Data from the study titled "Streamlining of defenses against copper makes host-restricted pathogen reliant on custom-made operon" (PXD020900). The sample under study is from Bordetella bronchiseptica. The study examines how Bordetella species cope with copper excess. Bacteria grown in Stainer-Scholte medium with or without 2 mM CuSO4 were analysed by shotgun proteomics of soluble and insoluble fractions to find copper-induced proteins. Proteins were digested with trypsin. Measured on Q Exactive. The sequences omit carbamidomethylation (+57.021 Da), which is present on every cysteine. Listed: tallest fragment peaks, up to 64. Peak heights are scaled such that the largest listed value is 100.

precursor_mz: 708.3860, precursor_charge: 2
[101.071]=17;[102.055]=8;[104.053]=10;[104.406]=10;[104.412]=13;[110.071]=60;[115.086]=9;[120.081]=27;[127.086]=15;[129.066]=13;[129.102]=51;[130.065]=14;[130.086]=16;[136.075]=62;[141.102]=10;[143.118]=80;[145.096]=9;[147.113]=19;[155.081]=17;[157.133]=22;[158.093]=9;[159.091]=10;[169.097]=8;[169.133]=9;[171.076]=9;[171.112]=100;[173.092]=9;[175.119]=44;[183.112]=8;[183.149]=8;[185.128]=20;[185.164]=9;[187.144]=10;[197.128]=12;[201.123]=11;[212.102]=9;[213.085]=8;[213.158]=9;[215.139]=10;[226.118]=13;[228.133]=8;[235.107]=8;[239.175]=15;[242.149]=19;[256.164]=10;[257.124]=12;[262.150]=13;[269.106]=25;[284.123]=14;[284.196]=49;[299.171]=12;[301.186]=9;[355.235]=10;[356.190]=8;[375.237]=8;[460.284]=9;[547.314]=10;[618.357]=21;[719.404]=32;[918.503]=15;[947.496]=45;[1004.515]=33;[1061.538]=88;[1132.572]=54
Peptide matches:
1. AVIAGGPMTATAISR	near certain, 99%
PTMs: none
Chemical formula: C60H106N18O19S
Calculated mass: 1414.7602 Da
Error: -2.0 ppm
Backbone bonds with an ion: 11 of 14
Protein: Sugar-specific transcriptional regulator, TrmB family (L490_3052, A0ABR4RC34)
Neutral mass: 1414.757 Da
Stretches of unproven order: A1-V2, P7-M8, T11-A12
Fragment annotation:
175.119,y1 +R
262.150,y2 +S
375.237,y3 +I
547.314,y5 +TA
618.357,y6 +A
719.404,y7 +T
947.496,y9 +PM
1004.515,y10 +G
1061.538,y11 +G
1132.572,y12 +A
171.112,b2 +AV
284.196,b3 +I
355.235,b4 +A
158.093,y1-NH3
143.118,a2
101.071,internal AG-CO
127.086,internal GP-CO
129.066,internal AG
145.096,internal TA-CO
155.081,internal GP
157.133,internal IA-CO
173.092,internal TA
183.112,internal IS-H2O
185.128,internal IA
185.164,internal VI-CO
201.123,internal IS
212.102,internal GGP
213.158,internal VI
242.149,internal IAG
299.171,internal IAGG
104.053,imm(M)